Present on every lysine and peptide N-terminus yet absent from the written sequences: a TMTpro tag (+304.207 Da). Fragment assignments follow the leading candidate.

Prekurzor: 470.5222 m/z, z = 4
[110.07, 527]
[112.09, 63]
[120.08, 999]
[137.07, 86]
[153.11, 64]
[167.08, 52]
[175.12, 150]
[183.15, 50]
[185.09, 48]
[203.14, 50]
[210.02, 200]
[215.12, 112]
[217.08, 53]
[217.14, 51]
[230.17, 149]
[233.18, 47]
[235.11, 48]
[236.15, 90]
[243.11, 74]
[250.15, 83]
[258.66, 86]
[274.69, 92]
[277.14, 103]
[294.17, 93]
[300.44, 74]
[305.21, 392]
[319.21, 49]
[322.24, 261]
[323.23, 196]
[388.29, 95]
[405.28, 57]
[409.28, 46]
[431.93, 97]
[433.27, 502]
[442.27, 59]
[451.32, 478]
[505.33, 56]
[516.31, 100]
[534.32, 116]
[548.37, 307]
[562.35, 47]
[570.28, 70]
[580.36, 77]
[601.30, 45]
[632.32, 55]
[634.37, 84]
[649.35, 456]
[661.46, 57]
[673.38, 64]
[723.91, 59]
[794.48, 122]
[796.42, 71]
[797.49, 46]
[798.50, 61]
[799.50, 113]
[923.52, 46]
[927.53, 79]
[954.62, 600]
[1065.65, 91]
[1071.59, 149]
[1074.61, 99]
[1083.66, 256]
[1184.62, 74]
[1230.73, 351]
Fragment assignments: 451.32 -> y1 | 548.37 -> y2 | 274.69 -> y2(2+) | 661.46 -> y3 | 409.28 -> y4(2+) | 954.62 -> y5 | 1083.66 -> y6 | 1230.73 -> y7 | 673.38 -> y8(2+) | 723.91 -> y9(2+) | 433.27 -> b1 | 534.32 -> b2 | 649.35 -> b3 | 796.42 -> b4 | 1065.65 -> y6-H2O | 516.31 -> b2-H2O | 632.32 -> b3-NH3 | 601.30 -> b7-NH3(2+) | 405.28 -> a1 | 217.08 -> int. TD | 294.17 -> int. HR | 570.28 -> int. FEHR | 110.07 -> imm. H | 112.09 -> imm. R-NH3 | 120.08 -> imm. F | 305.21 -> tag ion
Best hit: QTDFEHRIPK 99%
PTMs: only the fixed ones | Explained intensity: 64% | Cleavages seen: 9 of 9 | Measured neutral mass: 1878.060 Da | Order not shown by the fragments: none

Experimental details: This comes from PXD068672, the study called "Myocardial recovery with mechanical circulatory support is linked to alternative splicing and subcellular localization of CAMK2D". The sample was prepared from Homo sapiens. Conditions of this sample: material: left ventricular myocardium. Protease for the digest: trypsin. The spectra were recorded on Q Exactive HF-X. Fragments with a clear isotope pattern were recalculated as singly charged ions.